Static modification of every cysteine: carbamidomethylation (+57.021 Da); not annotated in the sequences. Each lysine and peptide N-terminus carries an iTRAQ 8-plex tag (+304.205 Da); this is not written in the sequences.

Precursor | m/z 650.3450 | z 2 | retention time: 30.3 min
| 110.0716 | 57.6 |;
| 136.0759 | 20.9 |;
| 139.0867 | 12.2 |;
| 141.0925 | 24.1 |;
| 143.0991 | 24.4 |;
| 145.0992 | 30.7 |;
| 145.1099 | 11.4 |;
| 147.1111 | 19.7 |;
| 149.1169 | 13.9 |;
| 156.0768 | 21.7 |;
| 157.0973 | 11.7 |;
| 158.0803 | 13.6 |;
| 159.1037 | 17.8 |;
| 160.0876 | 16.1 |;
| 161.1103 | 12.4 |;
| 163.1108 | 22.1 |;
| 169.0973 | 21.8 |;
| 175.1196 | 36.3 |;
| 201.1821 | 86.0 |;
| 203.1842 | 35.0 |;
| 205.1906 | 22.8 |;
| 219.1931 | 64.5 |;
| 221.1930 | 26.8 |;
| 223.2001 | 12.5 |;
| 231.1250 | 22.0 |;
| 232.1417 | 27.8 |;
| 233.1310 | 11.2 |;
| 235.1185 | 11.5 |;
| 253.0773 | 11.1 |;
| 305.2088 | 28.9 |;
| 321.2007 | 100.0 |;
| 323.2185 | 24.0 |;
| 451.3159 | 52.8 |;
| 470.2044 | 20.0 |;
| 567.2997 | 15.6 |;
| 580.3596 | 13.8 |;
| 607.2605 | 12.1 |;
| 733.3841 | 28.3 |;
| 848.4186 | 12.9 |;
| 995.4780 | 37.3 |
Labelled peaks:
- 175.12: y1
- 232.14: y2
- 733.38: y7
- 848.42: y8
- 567.30: b2
Putative peptide: FDTTAVEGR [fair]
Observed mass: 1298.675 Da

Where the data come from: The sample was prepared from Penaeus vannamei. Sample conditions: material: hepatopancreas; treatment: white spot syndrome virus infection; time: 12 h post infection. Proteolysis: trypsin. Recorded on Q Exactive HF.